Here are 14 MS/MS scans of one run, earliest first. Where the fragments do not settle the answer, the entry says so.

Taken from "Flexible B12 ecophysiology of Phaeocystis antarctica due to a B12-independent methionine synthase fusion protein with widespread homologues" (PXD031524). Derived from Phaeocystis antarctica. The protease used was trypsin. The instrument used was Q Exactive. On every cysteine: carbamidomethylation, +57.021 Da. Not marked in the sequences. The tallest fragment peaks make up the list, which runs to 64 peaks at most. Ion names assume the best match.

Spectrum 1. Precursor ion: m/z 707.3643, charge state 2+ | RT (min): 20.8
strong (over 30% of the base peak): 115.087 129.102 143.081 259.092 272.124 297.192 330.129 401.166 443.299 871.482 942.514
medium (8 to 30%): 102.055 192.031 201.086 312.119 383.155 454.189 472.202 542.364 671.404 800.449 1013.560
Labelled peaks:
443.299  y4
542.364  y5 +V
671.404  y6 +E
800.449  y7 +E
871.482  y8 +A
942.514  y9 +A
1013.560  y10 +A
143.081  b2 +AA
272.124  b3 +E
401.166  b4 +E
472.202  b5 +A
129.102  y1-H2O
383.155  b4-H2O
454.189  b5-H2O
115.087  a2
201.086  internal AE
259.092  internal EE
297.192  internal PAK
312.119  internal AEE-H2O
330.129  internal AEE
102.055  imm. E
Top hit: AAEEAAAEEVPAKK
P(correct): 0.99
Bond coverage: 9 of 13; Protein match: RRM domain-containing protein (PANT1444_LOCUS19668, A0A7S0I2A3); Taxon: Phaeocystis antarctica; Precursor neutral mass: 1412.714 Da; Order not fixed by the main ion series: P11-K14

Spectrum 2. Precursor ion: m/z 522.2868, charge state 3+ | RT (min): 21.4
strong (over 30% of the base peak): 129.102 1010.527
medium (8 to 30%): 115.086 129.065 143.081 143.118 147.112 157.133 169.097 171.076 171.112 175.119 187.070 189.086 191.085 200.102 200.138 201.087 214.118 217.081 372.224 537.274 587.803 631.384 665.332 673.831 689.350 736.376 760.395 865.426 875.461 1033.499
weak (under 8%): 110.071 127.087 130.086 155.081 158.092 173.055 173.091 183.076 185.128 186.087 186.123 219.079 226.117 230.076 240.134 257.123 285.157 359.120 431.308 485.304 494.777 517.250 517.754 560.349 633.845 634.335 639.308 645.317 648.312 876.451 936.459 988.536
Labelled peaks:
147.112  y1 +K
372.224  y4 +PGA
485.304  y5 +L
1010.527  y11
633.845  y14^2+ +GAK
171.112  b2 +VA
129.102  y1-H2O
130.086  y1-NH3
200.138  y2-H2O
689.350  y15-NH3^2+
143.118  a2
Top hit: VAQGAKPGEGGQLPGAK
P(correct): 0.90
Bond coverage: 6 of 16; Protein match: glutamate synthase (ferredoxin) (PANT1444_LOCUS3187, A0A7S0E4C7); Taxon: Phaeocystis antarctica; Precursor neutral mass: 1563.839 Da; Order not fixed by the main ion series: V1-A2, G4-K6, P7-Q12, P14-A16

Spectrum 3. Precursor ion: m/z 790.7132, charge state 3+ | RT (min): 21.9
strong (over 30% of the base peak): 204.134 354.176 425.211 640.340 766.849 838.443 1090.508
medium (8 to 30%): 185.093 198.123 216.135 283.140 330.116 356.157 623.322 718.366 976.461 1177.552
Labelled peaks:
204.134  y2 +GK
718.366  y7
976.461  y10 +GNS
1090.508  y12 +GG
1177.552  y13 +S
766.849  y17^2+
216.135  b2 +SK
640.340  b7
838.443  b9 +PT
198.123  b2-H2O
623.322  b7-NH3
185.093  internal PS
283.140  internal PNA
354.176  internal PNAA
356.157  internal PSGN
425.211  internal PNAAA
Top hit: SKPNAAAPTPSGNSGGGNSTNDAIGK
P(correct): 0.90
Bond coverage: 8 of 25; Protein match: Charged multivesicular body protein 4b (PANT1444_LOCUS10899, A0A7S0ENQ0); Taxon: Phaeocystis antarctica; Precursor neutral mass: 2369.118 Da; Order not fixed by the main ion series: S1-K2, P3-A7, P8-T9, P10-N13, G17-S19, T20-I24, G25-K26

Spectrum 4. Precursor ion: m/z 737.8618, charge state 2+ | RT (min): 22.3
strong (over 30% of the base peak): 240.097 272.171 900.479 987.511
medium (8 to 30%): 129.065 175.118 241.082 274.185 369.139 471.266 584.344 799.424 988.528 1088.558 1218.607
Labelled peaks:
175.118  y1 +R
272.171  y2 +P
471.266  y4 +AQ
584.344  y5 +L
799.424  y7 +NT
900.479  y8 +T
987.511  y9 +S
1088.558  y10 +T
240.097  b2-H2O
241.082  b2-NH3
369.139  b3-H2O
Top hit: EQETSTNTLAQPR
P(correct): 0.99
Bond coverage: 8 of 12; Protein match: Uncharacterized protein (PANT1444_LOCUS16853, A0A7S0F3G3); Taxon: Phaeocystis antarctica; Precursor neutral mass: 1473.709 Da; Order not fixed by the main ion series: E1-E3, N7-T8, A10-Q11

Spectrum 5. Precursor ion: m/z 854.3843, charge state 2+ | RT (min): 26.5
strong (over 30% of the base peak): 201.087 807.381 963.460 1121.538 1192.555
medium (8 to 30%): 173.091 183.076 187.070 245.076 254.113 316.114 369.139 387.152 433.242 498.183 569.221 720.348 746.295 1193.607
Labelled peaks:
433.242  y5
720.348  y8 +SAE
807.381  y9 +S
963.460  y11 +GV
1121.538  y13 +SA
201.087  b2 +EA
387.152  b4 +AD
183.076  b2-H2O
254.113  b3-H2O
369.139  b4-H2O
498.183  b5-H2O
569.221  b6-H2O
173.091  a2
187.070  internal AD
245.076  internal DE
316.114  internal ADE
Top hit: EAADEASAGVSSAESGAAK
P(correct): 0.90
Bond coverage: 7 of 18; Protein match: Uncharacterized protein (PANT1444_LOCUS16534, A0A7S0F2T6); Taxon: Phaeocystis antarctica; Precursor neutral mass: 1706.754 Da; Order not fixed by the main ion series: E1-A2, A3-D4, E5-A6, S7-A8, G9-V10, S12-E14, S15-K19

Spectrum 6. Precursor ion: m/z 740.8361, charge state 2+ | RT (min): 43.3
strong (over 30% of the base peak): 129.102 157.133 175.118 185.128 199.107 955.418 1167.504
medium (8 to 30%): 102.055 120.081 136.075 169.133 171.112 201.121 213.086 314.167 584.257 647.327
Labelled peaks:
175.118  y1 +R
955.418  y8
1167.504  y10 +PD
584.257  y10^2+
185.128  b2 +AI
314.167  b3 +E
157.133  a2
213.086  internal PD
102.055  imm. E
136.075  imm. Y
Top hit: AIEPDSGECAYLR
P(correct): 0.90
Bond coverage: 4 of 12; Protein match: C2 domain-containing protein (PANT1444_LOCUS20976, A0A7S0I5B6); Taxon: Phaeocystis antarctica; Precursor neutral mass: 1479.658 Da; Order not fixed by the main ion series: A1-I2, P4-D5, S6-L12

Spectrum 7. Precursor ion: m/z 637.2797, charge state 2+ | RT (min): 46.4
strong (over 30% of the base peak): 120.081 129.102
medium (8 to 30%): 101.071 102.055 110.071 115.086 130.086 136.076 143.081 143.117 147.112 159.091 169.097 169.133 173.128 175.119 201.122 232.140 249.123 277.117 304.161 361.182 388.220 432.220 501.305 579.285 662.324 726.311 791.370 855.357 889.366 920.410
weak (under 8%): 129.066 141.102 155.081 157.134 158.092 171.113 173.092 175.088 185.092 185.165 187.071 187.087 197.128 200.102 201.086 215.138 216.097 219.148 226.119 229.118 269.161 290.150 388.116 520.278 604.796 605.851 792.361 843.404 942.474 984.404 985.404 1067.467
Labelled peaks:
175.119  y1 +R
232.140  y2 +G
361.182  y3 +E
432.220  y4 +A
579.285  y5 +F
726.311  y6 +M(ox)
855.357  y7 +E
984.404  y8 +E
143.081  b2 +AA
290.150  b3 +F
158.092  y1-NH3
662.324  y6-CH4SO
791.370  y7-CH4SO
920.410  y8-CH4SO
115.086  a2
102.055  imm. E
120.081  imm. F
985.404  y8 13C
Top hit: AAFEEM(ox)FAEGR
P(correct): 0.99
Bond coverage: 9 of 10; Protein match: ATP synthase subunit d, mitochondrial (PANT1444_LOCUS17895, A0A7S0HXQ8); Taxon: Phaeocystis antarctica; Precursor neutral mass: 1272.545 Da; Order not fixed by the main ion series: none

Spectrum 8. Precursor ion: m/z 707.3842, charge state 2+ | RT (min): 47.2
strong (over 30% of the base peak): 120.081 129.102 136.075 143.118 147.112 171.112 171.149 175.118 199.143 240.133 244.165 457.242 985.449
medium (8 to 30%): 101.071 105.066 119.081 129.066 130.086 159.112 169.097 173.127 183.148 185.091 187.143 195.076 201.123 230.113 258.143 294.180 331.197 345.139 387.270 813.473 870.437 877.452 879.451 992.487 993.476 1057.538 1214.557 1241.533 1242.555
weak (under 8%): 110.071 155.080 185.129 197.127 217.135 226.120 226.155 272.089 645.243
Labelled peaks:
147.112  y1 +K
244.165  y2 +P
813.473  y8
1057.538  y10 +DE
171.112  b2 +VA
258.143  b3 +S
129.102  y1-H2O
130.086  y1-NH3
226.155  y2-H2O
240.133  b3-H2O
143.118  a2
101.071  imm. Q
Top hit: VASVDEGGLTLQPK
P(correct): 0.90
Bond coverage: 6 of 13; Protein match: FAD/NAD(P)-binding domain-containing protein (PANT1444_LOCUS399, A0A7S0DY94); Taxon: Phaeocystis antarctica; Precursor neutral mass: 1412.754 Da; Order not fixed by the main ion series: V1-A2, D5-E6, G7-Q12

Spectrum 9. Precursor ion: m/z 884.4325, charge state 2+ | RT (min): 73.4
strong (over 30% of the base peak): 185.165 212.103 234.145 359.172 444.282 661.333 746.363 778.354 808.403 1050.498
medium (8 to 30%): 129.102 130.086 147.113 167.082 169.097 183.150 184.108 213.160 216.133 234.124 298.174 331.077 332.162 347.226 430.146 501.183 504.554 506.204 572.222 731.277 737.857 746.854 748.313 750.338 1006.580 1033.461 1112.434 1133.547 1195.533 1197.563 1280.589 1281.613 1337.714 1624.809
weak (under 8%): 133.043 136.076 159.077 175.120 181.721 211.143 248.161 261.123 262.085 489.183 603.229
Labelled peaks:
147.113  y1 +K
234.145  y2 +S
347.226  y3 +L
444.282  y4 +P
661.333  y6 +GC
808.403  y7 +F
1050.498  y9 +NQ
778.354  y13^2+
213.160  b2 +VI
129.102  y1-H2O
130.086  y1-NH3
216.133  y2-H2O
1133.547  y10-CH4SO
185.165  a2
183.150  internal IP-CO
184.108  internal PN-CO
211.143  internal IP
212.103  internal PN
262.085  internal M(ox)N
298.174  internal PLS
359.172  internal PNF
506.204  internal PNFM(ox)
748.313  internal PNFM(ox)NQ
133.043  imm. C(cam)
Top hit: VIPNFM(ox)NQFGCPLSK
P(correct): 0.99
Bond coverage: 8 of 14; Protein match: Peptidyl-prolyl cis-trans isomerase (PANT1444_LOCUS16962, A0A6T7TC19); Taxon: Phaeocystis antarctica; Precursor neutral mass: 1766.850 Da; Order not fixed by the main ion series: V1-I2, P3-M6, N7-Q8, G10-C11

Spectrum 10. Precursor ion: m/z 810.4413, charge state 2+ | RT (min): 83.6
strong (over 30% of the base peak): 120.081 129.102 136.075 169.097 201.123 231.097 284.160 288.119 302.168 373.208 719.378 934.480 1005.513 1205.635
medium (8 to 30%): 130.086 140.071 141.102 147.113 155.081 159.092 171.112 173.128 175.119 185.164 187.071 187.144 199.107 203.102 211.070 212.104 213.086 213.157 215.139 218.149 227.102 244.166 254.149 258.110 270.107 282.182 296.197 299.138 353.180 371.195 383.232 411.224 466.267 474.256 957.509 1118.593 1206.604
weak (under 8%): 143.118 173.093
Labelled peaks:
175.119  y1 +R
719.378  y7
934.480  y9 +TN
1005.513  y10 +A
1118.593  y11 +I
1205.635  y12 +S
302.168  b3 +STI
284.160  b3-H2O
373.208  internal SIAT
120.081  imm. F
Top hit: STILSIATNPTGFAAR
P(correct): 0.90
Bond coverage: 7 of 15; Protein match: Dynactin subunit 6 (PANT1444_LOCUS11543, A0A7S0EPL1); Taxon: Phaeocystis antarctica; Precursor neutral mass: 1618.868 Da; Order not fixed by the main ion series: S1-I3, T8-N9, P10-A15

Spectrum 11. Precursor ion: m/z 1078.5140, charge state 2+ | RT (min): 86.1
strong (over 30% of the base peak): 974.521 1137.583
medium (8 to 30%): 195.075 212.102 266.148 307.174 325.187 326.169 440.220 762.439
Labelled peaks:
762.439  y8
974.521  y10 +PD
1137.583  y11 +Y
212.102  b2 +NP
325.187  b3 +L
440.220  b4 +D
195.075  b2-NH3
307.174  b3-H2O
Top hit: NPLDFM(ox)DGLYPDGIVTTSGK
P(correct): 0.90
Bond coverage: 6 of 19; Protein match: ABC transporter domain-containing protein (PANT1444_LOCUS7884, A0A7S0EGY2); Taxon: Phaeocystis antarctica; Precursor neutral mass: 2155.013 Da; Order not fixed by the main ion series: N1-P2, F5-L9, P11-D12, G13-K20

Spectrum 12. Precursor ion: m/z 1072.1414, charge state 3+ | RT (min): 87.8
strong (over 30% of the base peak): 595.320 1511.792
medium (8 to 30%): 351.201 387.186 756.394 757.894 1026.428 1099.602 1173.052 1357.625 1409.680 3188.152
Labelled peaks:
351.201  y3 +FGK
595.320  y5 +PF
1099.602  y9
1511.792  y13
756.394  y13^2+
387.186  b4
Top hit: TGIDNPDSGM(ox)GCYAM(ox)TPSDLTQFKPFFGK
P(correct): 0.60
Precursor neutral mass: 3213.402 Da

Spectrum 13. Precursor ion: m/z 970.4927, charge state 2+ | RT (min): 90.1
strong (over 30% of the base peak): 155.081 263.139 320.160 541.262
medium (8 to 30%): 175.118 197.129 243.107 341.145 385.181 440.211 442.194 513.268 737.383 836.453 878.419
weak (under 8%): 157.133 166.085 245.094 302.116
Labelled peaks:
166.085  y1 +F
263.139  y2 +P
320.160  y3 +G
442.194  b4
541.262  b5 +V
737.383  b7 +PV
836.453  b8 +V
513.268  a5
155.081  internal GP
197.129  internal VP
243.107  internal NQ
341.145  internal PDQ
385.181  internal AANQ
440.211  internal PDQV
Top hit: TPDQVPVVSEAANQAIGPF
P(correct): 0.90
Bond coverage: 7 of 18; Protein match: Protein TIC 20 (PANT1444_LOCUS18861, A0A7S0I0B2); Taxon: Phaeocystis antarctica; Precursor neutral mass: 1938.971 Da; Order not fixed by the main ion series: T1-Q4, P6-V7, S9-I16

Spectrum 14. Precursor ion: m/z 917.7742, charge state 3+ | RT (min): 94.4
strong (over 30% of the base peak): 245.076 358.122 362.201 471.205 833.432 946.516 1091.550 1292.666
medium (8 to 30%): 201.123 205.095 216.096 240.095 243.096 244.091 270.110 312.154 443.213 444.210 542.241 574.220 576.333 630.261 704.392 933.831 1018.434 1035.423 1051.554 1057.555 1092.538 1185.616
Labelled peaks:
362.201  y3 +SQK
576.333  y5 +TL
704.392  y6 +Q
833.432  y7 +E
946.516  y8 +L
205.095  b2 +FG
1035.423  b10
1057.555  y9-NH3
1185.616  y10-NH3
574.220  b6-H2O
Top hit: FGSQGDISNELSANEQQLEQTLSQK
P(correct): 0.90
Bond coverage: 7 of 24; Protein match: Ycf80 (ycf80, G9FIB4); Taxon: Phaeocystis antarctica; Precursor neutral mass: 2750.301 Da; Order not fixed by the main ion series: F1-G2, S3-E10, L11-Q17, T21-L22, S23-K25